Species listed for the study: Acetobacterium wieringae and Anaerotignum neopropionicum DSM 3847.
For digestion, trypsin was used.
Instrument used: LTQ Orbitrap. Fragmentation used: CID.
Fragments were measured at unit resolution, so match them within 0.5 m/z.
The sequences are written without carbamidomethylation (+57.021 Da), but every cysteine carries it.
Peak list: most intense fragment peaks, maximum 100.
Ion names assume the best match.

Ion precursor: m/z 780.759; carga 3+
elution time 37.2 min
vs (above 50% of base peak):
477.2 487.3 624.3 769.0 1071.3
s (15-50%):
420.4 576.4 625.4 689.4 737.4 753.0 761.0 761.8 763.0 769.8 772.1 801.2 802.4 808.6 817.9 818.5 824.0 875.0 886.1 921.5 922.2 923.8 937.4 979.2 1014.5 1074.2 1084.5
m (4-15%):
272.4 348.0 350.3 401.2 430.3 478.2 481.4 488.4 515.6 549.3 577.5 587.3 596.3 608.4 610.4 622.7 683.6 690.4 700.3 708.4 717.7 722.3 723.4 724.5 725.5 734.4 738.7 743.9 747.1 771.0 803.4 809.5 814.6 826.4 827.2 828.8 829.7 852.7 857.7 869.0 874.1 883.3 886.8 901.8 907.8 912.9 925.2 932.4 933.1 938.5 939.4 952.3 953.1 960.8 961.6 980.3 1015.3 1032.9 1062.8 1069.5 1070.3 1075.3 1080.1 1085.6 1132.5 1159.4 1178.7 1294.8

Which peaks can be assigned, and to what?
420.4: y4+, 477.2: y5+ +G, 576.4: y6+ +V, 689.4: y7+ +L, 802.4: y8+ +L, 515.6: y10++ +KV, 622.7: y12++ +VD, 743.9: y15++ +AGD, 801.2: y16++ +N, 857.7: y17++ +L, 886.1: y18++ +G, 921.5: y19++ +A, 979.2: y20++ +D, 1014.5: y21++ +A, 1071.3: y22++ +L, 549.3: b12++, 883.3: b18++, 932.4: b19++ +V, 722.3: b8-H2O+, 761.0: b16-H2O++, 874.1: b18-H2O++, 826.4: b17++ or a9+, 478.2: y5+ M+1, 577.5: y6+ M+1, 690.4: y7+ M+1, 803.4: y8+ M+1

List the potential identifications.
QALADAGLNAGDVDKVLLVGGSTR
Est. probability: 0.99
Also possible: none found